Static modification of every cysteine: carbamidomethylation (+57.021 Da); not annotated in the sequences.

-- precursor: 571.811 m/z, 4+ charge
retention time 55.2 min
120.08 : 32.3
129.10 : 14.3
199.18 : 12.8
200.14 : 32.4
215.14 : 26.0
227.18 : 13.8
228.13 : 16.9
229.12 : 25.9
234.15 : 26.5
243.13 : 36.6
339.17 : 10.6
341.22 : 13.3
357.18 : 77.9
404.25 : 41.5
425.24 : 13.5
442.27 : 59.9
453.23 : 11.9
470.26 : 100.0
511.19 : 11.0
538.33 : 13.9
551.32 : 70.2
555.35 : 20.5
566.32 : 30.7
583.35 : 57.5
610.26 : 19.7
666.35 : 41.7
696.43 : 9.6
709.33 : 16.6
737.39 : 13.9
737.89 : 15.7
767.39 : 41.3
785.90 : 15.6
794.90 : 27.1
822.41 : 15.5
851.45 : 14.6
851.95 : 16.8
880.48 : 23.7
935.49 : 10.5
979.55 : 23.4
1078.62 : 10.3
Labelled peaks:
mz,ion
120.08,imm(F)
129.10,y1-18
199.18,int(IL-28)
200.14,int(NI-28)
215.14,a2
227.18,int(IL)
228.13,int(NI)
229.12,int(LD)
234.15,y2
243.13,b2
339.17,b3-18
341.22,int(NIL)
357.18,b3
404.25,y4
442.27,a4
453.23,b4-17
470.26,b4
551.32,y5
555.35,a5
566.32,b5-17
583.35,b5
666.35,y6
696.43,b6
737.39,y14^2
737.89,y14^2+i
767.39,y7
785.90,y15-18^2
794.90,y15^2
851.45,y16^2
851.95,y16^2+i
880.48,y8
979.55,y9
1078.62,y10
Ranking:
- LENILLDSNGHVVLTDFGLSK (prob. 99%)
Monoisotopic mass: 2283.2111 Da
Backbone bonds with an ion: 14 of 20
From protein: Ribosomal protein S6 kinase alpha-5 (RPS6KA5, O75582)
Location: 180-200
Protein's organism: Homo sapiens
Precursor neutral mass: 2283.215 Da
Order taken from the database: L1-E2, S8-H11, G18-L19, S20-K21

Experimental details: The sample is from Homo sapiens. The protein sample was treated with trypsin for digestion. The technique used to fragment the peptides was HCD.